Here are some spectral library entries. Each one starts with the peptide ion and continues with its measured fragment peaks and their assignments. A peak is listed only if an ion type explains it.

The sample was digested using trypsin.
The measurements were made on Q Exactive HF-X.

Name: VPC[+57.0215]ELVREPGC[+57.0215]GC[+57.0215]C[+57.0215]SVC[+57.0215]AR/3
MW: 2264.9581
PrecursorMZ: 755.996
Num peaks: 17
169.133 166 a2
175.119 289 y1
197.128 144 b2
246.156 214 y2
387.132 153 int(PC[+57.0215]E)
492.247 549 b8(2+)
592.287 112 y5
642.241 141 y11(2+)
722.969 847 y18(3+)
752.315 118 y6
784.812 260 y13(2+)
834.346 265 y14(2+)
890.888 365 y15(2+)
955.408 721 y16(2+)
983.489 700 b8
1035.424 999 y17(2+)
1083.949 265 y18(2+)
P(correct): 98%

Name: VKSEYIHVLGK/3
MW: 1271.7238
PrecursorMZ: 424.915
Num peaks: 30
102.055 18 E immonium
110.072 222 H immonium
129.102 999 y1-18
130.086 87 y1-17
136.076 177 Y immonium
147.113 105 y1
186.124 37 y2-18
204.134 171 y2
211.144 20 b2-17
228.171 23 b2
277.177 43 y5(2+)
317.218 133 y3
350.219 45 int(IHV)
380.145 65 int(SEY)
391.893 28 y10(3+)
414.213 43 int(YIH)
415.253 43 y7(2+)
416.286 89 y4
429.228 31 b7(2+)
470.766 32 y8-18(2+)
513.282 35 int(YIHV)
523.288 79 y9(2+)
553.346 141 y5
587.335 39 y10(2+)
666.430 74 y6
720.389 18 b6
829.495 92 y7
857.453 26 b7
958.536 19 y8
1045.571 27 y9
P(correct): 99%